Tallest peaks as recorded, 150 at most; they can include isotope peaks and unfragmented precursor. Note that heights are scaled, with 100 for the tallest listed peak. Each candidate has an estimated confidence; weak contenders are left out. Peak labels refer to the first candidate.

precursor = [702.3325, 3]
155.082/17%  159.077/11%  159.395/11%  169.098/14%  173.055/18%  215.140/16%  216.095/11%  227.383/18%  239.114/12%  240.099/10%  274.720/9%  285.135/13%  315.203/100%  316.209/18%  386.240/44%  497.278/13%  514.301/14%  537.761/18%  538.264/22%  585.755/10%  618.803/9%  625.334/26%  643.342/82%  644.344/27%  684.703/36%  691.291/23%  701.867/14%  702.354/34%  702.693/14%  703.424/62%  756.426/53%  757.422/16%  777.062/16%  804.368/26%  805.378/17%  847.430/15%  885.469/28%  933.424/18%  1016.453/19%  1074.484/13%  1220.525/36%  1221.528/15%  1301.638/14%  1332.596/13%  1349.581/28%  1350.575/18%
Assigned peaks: y3 = 315.203; y6 = 643.342; y7 = 756.426; y4 = 386.240; b11 = 1220.525; y8 = 885.469; b12 = 1349.581; y6 iso1 = 644.344; y6-18 = 625.334; b7 = 804.368; b6 = 691.291; b9-18 = 1016.453; b12 iso1 = 1350.575; b2 = 173.055; y3 iso1 = 316.209; b8 = 933.424; b7 iso1 = 805.378; y7 iso1 = 757.422; b11 iso1 = 1221.528; y5 = 514.301; int. AP = 169.098; y12 = 1301.638; y5-17 = 497.278; int. FH = 285.135; int. TG = 159.077
Putative IDs: {"DGSFFHIETGEELEQAPAK": 0.99}
Modifications: none
Formula: C93H137N23O33
Monoisotopic mass: 2103.9749 Da
Explained intensity: 65%
Bonds covered: 10 of 18
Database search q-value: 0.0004
Protein match: Leucine--tRNA ligase (leuS, Q04MJ2)
Organism: Streptococcus pneumoniae

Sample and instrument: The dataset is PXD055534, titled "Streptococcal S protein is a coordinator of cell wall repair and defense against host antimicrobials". The sample under study is from Streptococcus pneumoniae D39. Cells grown in C+Y to OD600 0.2, detergent lysis and sonication, GFP-Trap pull-down; on-bead miST digestion (deoxycholate, chloroacetamide, Trypsin/LysC), SCX desalting; LC-MS/MS on Orbitrap Exploris 480. Sample conditions: strain: D39; material: cell lysate; medium: C+Y medium; time: exponential phase (OD600 0.2); extract: GFP-Trap pull-down. Protein digestion was performed with trypsin. Analysis was carried out on Orbitrap Exploris 480.